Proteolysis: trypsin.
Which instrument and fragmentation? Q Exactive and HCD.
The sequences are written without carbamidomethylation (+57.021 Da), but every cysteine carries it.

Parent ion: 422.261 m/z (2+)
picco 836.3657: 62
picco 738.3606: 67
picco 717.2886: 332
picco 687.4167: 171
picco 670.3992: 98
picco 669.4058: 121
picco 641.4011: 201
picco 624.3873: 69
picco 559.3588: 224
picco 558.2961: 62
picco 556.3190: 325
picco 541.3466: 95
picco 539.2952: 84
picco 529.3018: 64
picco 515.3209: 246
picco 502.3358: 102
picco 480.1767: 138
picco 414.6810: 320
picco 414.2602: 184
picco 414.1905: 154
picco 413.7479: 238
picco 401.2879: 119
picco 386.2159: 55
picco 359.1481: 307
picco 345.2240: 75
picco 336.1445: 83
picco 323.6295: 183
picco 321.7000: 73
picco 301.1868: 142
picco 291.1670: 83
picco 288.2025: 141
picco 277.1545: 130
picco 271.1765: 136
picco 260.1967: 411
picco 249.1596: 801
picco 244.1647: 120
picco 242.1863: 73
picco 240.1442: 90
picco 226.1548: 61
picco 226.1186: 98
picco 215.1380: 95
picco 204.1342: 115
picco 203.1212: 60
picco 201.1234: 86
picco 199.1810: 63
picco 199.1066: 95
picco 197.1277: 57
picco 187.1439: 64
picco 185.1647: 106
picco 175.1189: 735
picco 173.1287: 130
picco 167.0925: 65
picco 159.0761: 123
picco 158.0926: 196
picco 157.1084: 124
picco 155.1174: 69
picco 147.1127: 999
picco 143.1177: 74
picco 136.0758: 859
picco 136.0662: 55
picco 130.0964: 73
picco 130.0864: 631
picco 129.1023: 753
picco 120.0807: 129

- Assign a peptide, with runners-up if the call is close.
  1. RQTLGIR (secure)

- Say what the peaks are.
  175.12	y1
556.32	b5
413.75	p-NH3++
559.36	y5
158.09	y1-NH3
687.42	y6
288.20	y2
271.18	y2-NH3
157.11	y1-H2O
669.41	b6
670.40	y6-NH3
541.35	y5-H2O
539.30	b5-NH3
345.22	y3
386.22	b3

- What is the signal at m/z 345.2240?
  At m/z 345.2240: y3, corresponding to the last 3 residues (GIR), charge 1+.